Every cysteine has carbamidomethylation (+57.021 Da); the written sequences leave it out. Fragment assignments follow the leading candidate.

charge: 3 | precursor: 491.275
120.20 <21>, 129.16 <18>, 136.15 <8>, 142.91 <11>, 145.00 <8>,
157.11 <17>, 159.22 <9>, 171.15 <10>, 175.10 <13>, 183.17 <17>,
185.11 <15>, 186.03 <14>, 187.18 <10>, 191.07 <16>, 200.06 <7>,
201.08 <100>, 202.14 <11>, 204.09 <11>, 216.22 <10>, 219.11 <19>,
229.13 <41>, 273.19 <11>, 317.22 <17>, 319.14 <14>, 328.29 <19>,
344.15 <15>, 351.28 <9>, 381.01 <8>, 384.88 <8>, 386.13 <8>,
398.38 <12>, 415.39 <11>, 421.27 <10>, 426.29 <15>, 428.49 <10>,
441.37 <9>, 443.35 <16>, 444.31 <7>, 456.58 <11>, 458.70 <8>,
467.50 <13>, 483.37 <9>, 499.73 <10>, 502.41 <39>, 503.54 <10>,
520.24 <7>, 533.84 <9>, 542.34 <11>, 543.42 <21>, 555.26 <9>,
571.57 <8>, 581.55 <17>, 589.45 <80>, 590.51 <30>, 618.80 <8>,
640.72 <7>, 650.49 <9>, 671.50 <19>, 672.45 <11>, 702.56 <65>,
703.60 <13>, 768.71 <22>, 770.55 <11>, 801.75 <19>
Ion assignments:
589.45: y6
702.56: y7
229.13: b2
502.41: y5
590.51: y6 isotope
543.42: b6
671.50: b7
328.29: b3
317.22: y3
703.60: y7 isotope
415.39: b4
770.55: b8
503.54: y5 isotope
159.22: y3^2
571.57: y6-H2O
Peptide call: DLVSGAQVLSGQLGK
How sure: 0.99
Modified residues: none
Chemical formula: C63H110N18O22
Intensity explained: 37%
Backbone bonds with an ion: 9 of 14
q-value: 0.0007
Residues whose order the peaks leave open: D1-L2, G5-A6, G11-Q12, L13-K15

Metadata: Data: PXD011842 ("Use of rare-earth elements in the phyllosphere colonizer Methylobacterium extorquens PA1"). The biological source of the sample is Methylorubrum extorquens PA1. Sample details: strain: PA1; material: bacterial cells. Peptides were produced with trypsin as the protease. MS2 spectra: HCD, acquired on Orbitrap Fusion. The fragment scans are low resolution (about ±0.5 m/z).